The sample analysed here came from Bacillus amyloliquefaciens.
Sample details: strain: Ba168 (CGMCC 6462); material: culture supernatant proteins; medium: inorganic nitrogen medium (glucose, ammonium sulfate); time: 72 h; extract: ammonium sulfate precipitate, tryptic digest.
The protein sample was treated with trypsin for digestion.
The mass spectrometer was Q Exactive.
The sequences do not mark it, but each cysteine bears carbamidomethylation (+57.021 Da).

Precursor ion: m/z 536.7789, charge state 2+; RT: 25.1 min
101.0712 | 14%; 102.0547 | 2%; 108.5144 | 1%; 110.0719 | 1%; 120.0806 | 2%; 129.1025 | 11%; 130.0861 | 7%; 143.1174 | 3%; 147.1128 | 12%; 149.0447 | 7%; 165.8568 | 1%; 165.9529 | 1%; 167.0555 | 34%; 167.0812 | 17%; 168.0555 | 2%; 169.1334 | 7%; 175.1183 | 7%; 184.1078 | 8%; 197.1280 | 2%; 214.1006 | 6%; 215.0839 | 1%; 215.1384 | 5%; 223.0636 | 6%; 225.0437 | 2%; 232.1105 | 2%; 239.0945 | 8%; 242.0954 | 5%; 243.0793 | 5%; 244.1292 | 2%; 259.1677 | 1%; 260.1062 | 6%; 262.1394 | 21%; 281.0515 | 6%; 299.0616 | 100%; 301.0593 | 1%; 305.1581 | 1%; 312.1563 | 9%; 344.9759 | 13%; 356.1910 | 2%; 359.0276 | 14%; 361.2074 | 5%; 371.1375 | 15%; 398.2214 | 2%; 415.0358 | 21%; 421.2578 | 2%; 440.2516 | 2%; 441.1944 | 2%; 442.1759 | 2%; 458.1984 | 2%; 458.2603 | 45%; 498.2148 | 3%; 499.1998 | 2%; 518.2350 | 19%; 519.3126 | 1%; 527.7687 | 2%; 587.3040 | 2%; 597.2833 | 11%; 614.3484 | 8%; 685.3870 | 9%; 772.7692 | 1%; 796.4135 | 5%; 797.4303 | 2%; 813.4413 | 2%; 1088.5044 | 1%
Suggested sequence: QMQAGVPVDK
Assignment confidence: 99%
Alternative assignments: -
Elemental formula: C45H77N13O15S; Cleavages seen: 7 of 9; From protein: C40 family peptidase (PV946_06015, A0AAP3YCR4); Protein positions: 344-353; Organism: Bacillus amyloliquefaciens; Neutral mass: 1071.543 Da; Order not fixed by the main ion series: Q1-M2, G5-V6
Explained peaks: 147.1128 is y1; 262.1394 is y2; 361.2074 is y3; 458.2603 is y4; 614.3484 is y6; 685.3870 is y7; 813.4413 is y8; 260.1062 is b2; 129.1025 is y1-H2O; 130.0861 is y1-NH3; 244.1292 is y2-H2O; 440.2516 is y4-H2O; 796.4135 is y8-NH3; 398.2214 is y8-H2O²⁺; 242.0954 is b2-H2O; 243.0793 is b2-NH3; 371.1375 is b3-NH3; 441.1944 is b4-H2O; 442.1759 is b4-NH3; 498.2148 is b5-H2O; 499.1998 is b5-NH3; 597.2833 is b6-H2O; 101.0712 is a1; 232.1105 is a2; 527.7687 is prec-H2O²⁺; 312.1563 is int. PVD; 356.1910 is int. QAGV